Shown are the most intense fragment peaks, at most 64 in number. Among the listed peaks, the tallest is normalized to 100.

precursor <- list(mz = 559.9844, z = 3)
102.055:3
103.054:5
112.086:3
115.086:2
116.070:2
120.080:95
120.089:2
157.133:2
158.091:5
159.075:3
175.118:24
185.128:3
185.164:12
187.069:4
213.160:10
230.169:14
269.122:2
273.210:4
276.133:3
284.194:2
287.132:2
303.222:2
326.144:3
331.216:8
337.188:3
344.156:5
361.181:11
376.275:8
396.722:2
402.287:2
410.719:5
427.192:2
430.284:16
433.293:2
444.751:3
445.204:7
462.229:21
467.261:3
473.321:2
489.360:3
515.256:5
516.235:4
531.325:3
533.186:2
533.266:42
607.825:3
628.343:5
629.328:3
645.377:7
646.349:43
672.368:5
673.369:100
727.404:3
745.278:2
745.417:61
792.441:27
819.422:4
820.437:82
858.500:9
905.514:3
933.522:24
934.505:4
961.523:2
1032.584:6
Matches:
* (+229.16)-TVENFIVLATGER | 0.99
Mods: a TMT 6/10/11-plex tag on the N-terminus
Elemental formula: C72[13C]4H125N18[15N]O23
Calculated mass: 1676.9300 Da
Error: +0.8 ppm
Cleavages seen: 10 of 12
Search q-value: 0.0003
Source protein: Peptidyl-prolyl cis-trans isomerase (PPIC, A0A8V0XA12)
Organism: Gallus gallus
Stretches of unproven order: E3-N4, G11-E12
Marked peaks:
102.055 imm. E
112.086 imm. R-NH3
120.080 imm. F
157.133 internal LA-CO
158.091 y1-NH3
159.075 internal TG
175.118 y1
185.128 internal LA
185.164 internal IV-CO
187.069 internal GE
213.160 internal IV
230.169 cleaved tag
284.194 internal VLA
287.132 y2-NH3
303.222 a1
331.216 b1
344.156 y3-NH3
361.181 y3
402.287 a2
430.284 b2
445.204 y4-NH3
462.229 y4
515.256 y5-H2O
516.235 y5-NH3
533.266 y5
628.343 y6-H2O
629.328 y6-NH3
645.377 a4
646.349 y6
673.369 b4
727.404 y7-H2O
745.417 y7
792.441 a5
820.437 b5
858.500 y8
933.522 b6
1032.584 b7

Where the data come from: The sample comes from Gallus gallus. The sample: strain: specific-pathogen-free chicken; material: bursa of Fabricius; fraction: 5. The peptides result from digestion with trypsin. Tandem mass spectra were obtained on Q Exactive Plus by means of HCD fragmentation.